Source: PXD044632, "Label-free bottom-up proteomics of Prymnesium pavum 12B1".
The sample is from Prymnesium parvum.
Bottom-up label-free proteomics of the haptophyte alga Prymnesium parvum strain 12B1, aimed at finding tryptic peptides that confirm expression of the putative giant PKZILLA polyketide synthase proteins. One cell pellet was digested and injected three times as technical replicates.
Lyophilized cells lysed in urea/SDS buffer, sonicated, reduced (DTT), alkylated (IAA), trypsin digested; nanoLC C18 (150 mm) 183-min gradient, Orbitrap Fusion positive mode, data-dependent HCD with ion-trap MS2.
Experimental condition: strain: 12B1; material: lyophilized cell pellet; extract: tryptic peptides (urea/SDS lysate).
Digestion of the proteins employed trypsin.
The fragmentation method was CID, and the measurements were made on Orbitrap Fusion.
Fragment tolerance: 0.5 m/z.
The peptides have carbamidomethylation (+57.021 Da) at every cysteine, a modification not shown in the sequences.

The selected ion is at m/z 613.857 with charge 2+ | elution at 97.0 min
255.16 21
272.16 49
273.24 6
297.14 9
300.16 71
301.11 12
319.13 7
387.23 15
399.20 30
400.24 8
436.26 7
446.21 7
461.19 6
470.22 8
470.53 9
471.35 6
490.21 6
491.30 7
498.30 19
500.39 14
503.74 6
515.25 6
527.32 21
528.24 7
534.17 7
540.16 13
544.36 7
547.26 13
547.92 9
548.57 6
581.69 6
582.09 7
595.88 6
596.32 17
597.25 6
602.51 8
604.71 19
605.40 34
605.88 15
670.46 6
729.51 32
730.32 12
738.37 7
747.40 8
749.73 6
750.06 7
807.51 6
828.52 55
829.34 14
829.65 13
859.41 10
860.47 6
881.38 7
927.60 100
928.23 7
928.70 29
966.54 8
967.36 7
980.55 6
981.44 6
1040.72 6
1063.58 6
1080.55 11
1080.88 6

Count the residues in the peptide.
11 amino acid residues.

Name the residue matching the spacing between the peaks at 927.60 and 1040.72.
Subtraction gives 113.12, which matches the residue mass of leucine or isoleucine (L/I) (113.08).

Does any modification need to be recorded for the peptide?
No reportable modification.

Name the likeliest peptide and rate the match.
1. WLVVDSGPLIK | 99%

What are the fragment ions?
y9+ at 927.60; b2+ at 300.16; y8+ at 828.52; a2+ at 272.16; y7+ at 729.51; b3+ at 399.20; y5+ at 527.32; parent-H2O++ at 604.71; b4+ at 498.30; y6-H2O+ or b5-NH3+ at 596.32; y8+ isotope at 829.34; y7+ isotope at 730.32; b10+ at 1080.55; b3+ isotope at 400.24; y5+ isotope at 528.24; y10+ at 1040.72